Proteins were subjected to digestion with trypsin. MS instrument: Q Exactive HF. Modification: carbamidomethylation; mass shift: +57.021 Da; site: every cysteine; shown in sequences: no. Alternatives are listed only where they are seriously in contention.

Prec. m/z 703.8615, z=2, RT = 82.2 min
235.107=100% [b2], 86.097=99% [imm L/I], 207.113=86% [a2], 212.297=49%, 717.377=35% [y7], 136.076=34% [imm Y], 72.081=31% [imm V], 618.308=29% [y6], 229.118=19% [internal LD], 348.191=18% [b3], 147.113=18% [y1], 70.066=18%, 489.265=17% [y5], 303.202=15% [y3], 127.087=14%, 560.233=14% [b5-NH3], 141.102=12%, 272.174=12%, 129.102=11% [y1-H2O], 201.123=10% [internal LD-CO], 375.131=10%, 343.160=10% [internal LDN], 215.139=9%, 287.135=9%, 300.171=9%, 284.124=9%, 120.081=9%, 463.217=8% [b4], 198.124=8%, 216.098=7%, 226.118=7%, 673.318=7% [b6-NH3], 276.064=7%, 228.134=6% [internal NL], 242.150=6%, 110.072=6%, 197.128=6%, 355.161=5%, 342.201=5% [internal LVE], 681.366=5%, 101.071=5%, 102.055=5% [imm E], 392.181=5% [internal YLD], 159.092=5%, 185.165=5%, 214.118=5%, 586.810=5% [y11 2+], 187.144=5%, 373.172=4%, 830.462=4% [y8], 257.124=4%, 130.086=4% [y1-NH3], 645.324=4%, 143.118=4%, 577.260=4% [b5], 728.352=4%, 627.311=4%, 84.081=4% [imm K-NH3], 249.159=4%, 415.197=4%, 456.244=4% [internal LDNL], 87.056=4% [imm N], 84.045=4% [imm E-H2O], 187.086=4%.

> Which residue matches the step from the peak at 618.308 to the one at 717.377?
The two peaks differ by 99.069; this matches valine (V), residue mass 99.068.

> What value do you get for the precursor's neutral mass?
Neutral mass = 2 × (m/z − 1.00728) = 1405.708 Da.

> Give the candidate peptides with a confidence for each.
AYLDNLVEGEGVK
Match confidence: almost certain

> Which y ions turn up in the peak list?
y1, y3, y5, y6, y7, y8 and y11.

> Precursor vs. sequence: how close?
Calculated m/z: 703.8617; error: -0.3 ppm.